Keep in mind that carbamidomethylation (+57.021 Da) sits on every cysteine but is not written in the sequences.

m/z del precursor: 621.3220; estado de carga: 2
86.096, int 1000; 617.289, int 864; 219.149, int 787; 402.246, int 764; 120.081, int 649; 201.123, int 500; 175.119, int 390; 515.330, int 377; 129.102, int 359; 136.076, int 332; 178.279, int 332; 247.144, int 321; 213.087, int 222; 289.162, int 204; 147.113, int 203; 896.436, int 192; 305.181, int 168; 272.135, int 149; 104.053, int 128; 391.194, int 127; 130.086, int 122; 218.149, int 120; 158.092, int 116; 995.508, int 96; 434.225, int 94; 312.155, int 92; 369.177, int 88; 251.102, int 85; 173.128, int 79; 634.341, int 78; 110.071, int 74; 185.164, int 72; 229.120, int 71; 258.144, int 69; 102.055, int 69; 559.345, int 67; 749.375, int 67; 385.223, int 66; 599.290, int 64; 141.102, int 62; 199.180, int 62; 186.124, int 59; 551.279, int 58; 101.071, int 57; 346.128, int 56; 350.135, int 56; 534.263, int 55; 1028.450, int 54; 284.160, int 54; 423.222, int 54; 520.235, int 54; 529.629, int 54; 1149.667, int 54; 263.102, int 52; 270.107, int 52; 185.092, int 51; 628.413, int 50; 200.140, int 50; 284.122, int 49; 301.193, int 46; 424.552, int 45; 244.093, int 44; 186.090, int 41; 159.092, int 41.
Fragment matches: 86.096 immonium L/I; 219.149 a2; 120.081 immonium F; 201.123 y2-NH3; 129.102 y1-H2O; 247.144 b2; 147.113 y1; 896.436 y8; 305.181 y3; 130.086 y1-NH3; 218.149 y2; 995.508 y9; 434.225 y4; 634.341 y6; 102.055 immonium E; 749.375 y7; 350.135 internal-FDS; 263.102 internal-FD; 200.140 y2-H2O
Suggested sequence: FVVFDSIESAK 99%
Mods: none
Mass error: -3.6 ppm
Matched intensity: 45%
Bond coverage: 8 of 10
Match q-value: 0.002
Protein's organism: Homo sapiens
Neutral mass: 1240.629 Da
Residues the ladder does not order: F1-V2, S6-I7

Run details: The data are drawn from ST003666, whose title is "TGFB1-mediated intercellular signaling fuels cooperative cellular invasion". The sample derives from Homo sapiens. Sample details: material: conditioned medium; strain: leader subpopulation. Proteins were proteolysed with trypsin. Acquisition: HCD on Thermo Orbitrap Fusion Lumos Tribrid.